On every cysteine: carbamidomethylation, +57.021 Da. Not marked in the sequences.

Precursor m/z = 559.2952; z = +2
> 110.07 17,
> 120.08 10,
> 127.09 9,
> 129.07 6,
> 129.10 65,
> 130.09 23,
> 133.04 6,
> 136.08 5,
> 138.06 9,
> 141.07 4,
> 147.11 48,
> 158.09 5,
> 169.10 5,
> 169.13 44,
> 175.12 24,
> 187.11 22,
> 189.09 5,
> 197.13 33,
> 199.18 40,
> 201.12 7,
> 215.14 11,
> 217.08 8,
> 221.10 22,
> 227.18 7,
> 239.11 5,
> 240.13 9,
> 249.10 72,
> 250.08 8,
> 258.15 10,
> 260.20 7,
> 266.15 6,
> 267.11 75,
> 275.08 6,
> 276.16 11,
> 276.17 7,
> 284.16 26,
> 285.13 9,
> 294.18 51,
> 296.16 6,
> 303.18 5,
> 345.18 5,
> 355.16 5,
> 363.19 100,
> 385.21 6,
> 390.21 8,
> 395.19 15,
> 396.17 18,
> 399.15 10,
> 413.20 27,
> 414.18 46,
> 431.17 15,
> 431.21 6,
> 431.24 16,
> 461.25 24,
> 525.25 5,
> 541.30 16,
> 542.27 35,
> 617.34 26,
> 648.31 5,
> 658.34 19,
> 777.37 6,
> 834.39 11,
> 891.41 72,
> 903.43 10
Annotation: immonium C(cam) = 133.04, y1-NH3+ = 158.09, y1+ = 175.12, a2+ = 199.18, b2+ = 227.18, y3+ = 303.18, y4+ = 390.21, y5+ = 461.25, y7+ = 617.34, y8+ = 777.37, y9+ = 834.39, y10+ = 891.41
Best candidate: LLGGCGVASAGR
Conf.: 99%
PTMs: only the fixed ones
Calculated mass: 1116.5710 Da
Mass error: +4.4 ppm
Bonds covered: 8 of 11
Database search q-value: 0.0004
From protein: Tensin-2 (Tns2, Q8CGB6)
Taxon: Mus musculus
Neutral mass: 1116.576 Da

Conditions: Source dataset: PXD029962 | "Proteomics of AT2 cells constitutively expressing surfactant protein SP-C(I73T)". The sample was taken from Mus musculus. The protease used was trypsin. Measured on Q Exactive HF (HCD).